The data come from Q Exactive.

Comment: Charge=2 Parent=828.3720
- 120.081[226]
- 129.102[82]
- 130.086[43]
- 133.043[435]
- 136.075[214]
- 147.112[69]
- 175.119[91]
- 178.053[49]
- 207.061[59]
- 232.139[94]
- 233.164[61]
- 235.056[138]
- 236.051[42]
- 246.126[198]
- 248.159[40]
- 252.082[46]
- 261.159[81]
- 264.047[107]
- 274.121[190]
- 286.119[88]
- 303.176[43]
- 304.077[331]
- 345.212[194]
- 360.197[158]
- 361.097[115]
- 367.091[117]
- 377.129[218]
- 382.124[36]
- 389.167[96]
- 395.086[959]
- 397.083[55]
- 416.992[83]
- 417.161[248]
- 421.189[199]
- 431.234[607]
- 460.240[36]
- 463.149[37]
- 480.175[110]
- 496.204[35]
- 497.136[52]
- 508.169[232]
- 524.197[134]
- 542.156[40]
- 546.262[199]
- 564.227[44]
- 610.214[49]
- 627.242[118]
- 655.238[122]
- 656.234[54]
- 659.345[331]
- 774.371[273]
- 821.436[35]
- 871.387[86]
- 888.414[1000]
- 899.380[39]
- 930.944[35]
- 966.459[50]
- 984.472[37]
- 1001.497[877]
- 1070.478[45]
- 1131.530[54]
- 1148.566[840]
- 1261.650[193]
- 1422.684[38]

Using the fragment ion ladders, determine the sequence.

The precursor appears at m/z 828.3720 with charge 2+; its neutral mass is 1654.729 Da.

y fragments, read from the C-terminus, starting with one water and one proton (19.018):
y1 175.119: +156.101 = R
y2 232.139: +57.020 = G
y3 303.176: +71.037 = A
y4 360.197: +57.021 = G
y5 431.234: +71.037 = A
y6 546.262: +115.028 = D
y7 659.345: +113.083 = L/I
y8 774.371: +115.026 = D
y9 888.414: +114.043 = N
y10 1001.497: +113.083 = L/I
y11 1148.566: +147.069 = F
y12 1261.650: +113.084 = L/I
The gap from the last y ion to the whole peptide (MH+) is 394.09, which corresponds to an open gap

In the b series, reading runs from the N-terminus and begins at a proton (1.007):
b2 235.056: +234.049 = a gap that may be M(+15.99) + S (this step gives no order)
b3 395.086: +160.030 = C(+57.02)
b4 508.169: +113.083 = L/I
b5 655.238: +147.069 = F

What the steps support is [gap 234.049]C[Carbamidomethyl]LFLNDLDAGAGR; they leave the rest open. Read L as L or I.

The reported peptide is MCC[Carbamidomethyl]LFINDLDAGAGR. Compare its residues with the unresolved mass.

Gap 234.049 -> MC (234.050)
Its calculated mass is 1654.727 Da, and the precursor gives 1654.729.

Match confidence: 0.99
Ions assigned: 888.414 y9; 395.086 b3; 1001.497 y10; 1148.566 y11; 431.234 y5; 133.043 imm C(cam); 659.345 y7; 774.371 y8; 508.169 b4; 120.081 imm F; 377.129 internal CC[Carbamidomethyl]L; 421.189 internal C[Carbamidomethyl]LF; 546.262 y6; 246.126 internal C[Carbamidomethyl]L-CO; 1261.650 y12; 274.121 internal C[Carbamidomethyl]L; 360.197 y4; 235.056 b2; 524.197 internal CC[Carbamidomethyl]LF; 655.238 b5; 627.242 a5; 367.091 a3; 480.175 a4; 264.047 internal CC[Carbamidomethyl]; 232.139 y2; 175.119 y1; 871.387 y9-NH3; 261.159 internal LF; 233.164 internal LF-CO; 207.061 a2; 1131.530 y11-NH3; 656.234 b5+i; 303.176 y3; 236.051 internal CC[Carbamidomethyl]-CO; 984.472 y10-NH3